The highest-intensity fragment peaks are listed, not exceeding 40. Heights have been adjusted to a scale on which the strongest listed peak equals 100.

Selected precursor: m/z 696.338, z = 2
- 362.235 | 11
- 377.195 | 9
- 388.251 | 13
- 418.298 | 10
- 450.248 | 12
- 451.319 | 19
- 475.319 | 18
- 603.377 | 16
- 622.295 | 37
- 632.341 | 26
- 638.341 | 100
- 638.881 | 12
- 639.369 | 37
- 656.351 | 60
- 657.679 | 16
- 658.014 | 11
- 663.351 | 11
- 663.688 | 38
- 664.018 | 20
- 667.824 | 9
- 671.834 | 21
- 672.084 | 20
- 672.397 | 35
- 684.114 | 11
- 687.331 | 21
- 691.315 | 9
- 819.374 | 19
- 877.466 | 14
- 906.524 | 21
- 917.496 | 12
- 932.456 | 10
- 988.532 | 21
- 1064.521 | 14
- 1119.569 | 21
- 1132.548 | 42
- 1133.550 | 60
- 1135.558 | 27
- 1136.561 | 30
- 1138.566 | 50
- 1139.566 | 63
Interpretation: (+304.21)-GLQS(+79.97)SSAAMR
ID confidence: 95%
Formula: C47[13C]7H96N15[15N]2O21PS | Explained intensity: 24% | Backbone bonds with an ion: 5 of 9 | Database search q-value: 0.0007 | Organism: Plasmodium falciparum
Identified fragments:
- 362.235 | 11 "b1"
- 377.195 | 9 "y3"
- 388.251 | 13 "n/a"
- 418.298 | 10 "n/a"
- 450.248 | 12 "n/a"
- 451.319 | 19 "n/a"
- 475.319 | 18 "b2"
- 603.377 | 16 "b3"
- 622.295 | 37 "y6"
- 632.341 | 26 "n/a"
- 638.341 | 100 "n/a"
- 638.881 | 12 "n/a"
- 639.369 | 37 "n/a"
- 656.351 | 60 "n/a"
- 657.679 | 16 "n/a"
- 658.014 | 11 "n/a"
- 663.351 | 11 "n/a"
- 663.688 | 38 "n/a"
- 664.018 | 20 "n/a"
- 667.824 | 9 "n/a"
- 671.834 | 21 "n/a"
- 672.084 | 20 "n/a"
- 672.397 | 35 "b4-H3PO4"
- 684.114 | 11 "n/a"
- 687.331 | 21 "parent-H2O^2"
- 691.315 | 9 "y7-H3PO4"
- 819.374 | 19 "y8-H3PO4"
- 877.466 | 14 "n/a"
- 906.524 | 21 "n/a"
- 917.496 | 12 "b7-H3PO4"
- 932.456 | 10 "y9-H3PO4"
- 988.532 | 21 "b8-H3PO4"
- 1064.521 | 14 "n/a"
- 1119.569 | 21 "b9-H3PO4"
- 1132.548 | 42 "n/a"
- 1133.550 | 60 "n/a"
- 1135.558 | 27 "n/a"
- 1136.561 | 30 "n/a"
- 1138.566 | 50 "n/a"
- 1139.566 | 63 "n/a"

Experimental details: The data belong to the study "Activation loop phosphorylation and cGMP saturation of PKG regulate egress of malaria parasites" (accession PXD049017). Organism(s): Plasmodium falciparum 3D7. Conditions of this sample: strain: 3D7; material: schizonts; treatment: compound 2 for 2 h then washout for 15 min; extract: phosphopeptides (SMOAC TiO2 and Fe-NTA), high pH reversed-phase fraction; tmt mix: PKG-GFP control, pkg T695A and pkg T695E lines (rapamycin treated), 3 biological x 2 technical replicates; fraction: 4. Digestion was done with trypsin. Instrument = Orbitrap Eclipse; fragmentation = CID.